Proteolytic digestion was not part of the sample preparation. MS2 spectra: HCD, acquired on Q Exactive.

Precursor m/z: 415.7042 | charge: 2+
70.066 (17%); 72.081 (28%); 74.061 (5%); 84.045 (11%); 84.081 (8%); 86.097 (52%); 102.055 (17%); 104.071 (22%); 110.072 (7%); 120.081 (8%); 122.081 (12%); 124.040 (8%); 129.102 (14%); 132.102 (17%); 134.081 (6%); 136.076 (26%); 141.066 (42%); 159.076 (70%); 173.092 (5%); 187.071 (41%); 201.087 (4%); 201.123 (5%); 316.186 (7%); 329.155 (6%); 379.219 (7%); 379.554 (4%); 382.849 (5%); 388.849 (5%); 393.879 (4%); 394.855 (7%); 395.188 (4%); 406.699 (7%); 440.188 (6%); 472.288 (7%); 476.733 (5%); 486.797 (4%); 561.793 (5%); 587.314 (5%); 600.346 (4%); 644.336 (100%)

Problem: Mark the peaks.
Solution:
* 132.10 = y1
* 316.19 = y3
* 472.29 = y4
* 587.31 = y5
* 644.34 = y6
* 187.07 = b2
* 201.12 = y2-H2O
* 159.08 = a2
* 406.70 = prec-H2O++
* 329.16 = internal-GDR
* 70.07 = immonium P
* 84.05 = immonium E-H2O
* 86.10 = immonium L/I
* 102.06 = immonium E

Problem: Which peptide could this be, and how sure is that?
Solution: GEGDRPSL, 99%

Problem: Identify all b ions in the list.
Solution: b2.

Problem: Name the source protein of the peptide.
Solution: Gem-associated protein 5 (GEMIN5, Q8TEQ6), residues 489 to 496.

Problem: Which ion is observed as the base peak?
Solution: m/z 644.336 is labelled y6, which refers to the last 6 residues (GDRPSL), charge 1+.

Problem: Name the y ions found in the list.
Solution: y1, y3, y4, y5 and y6.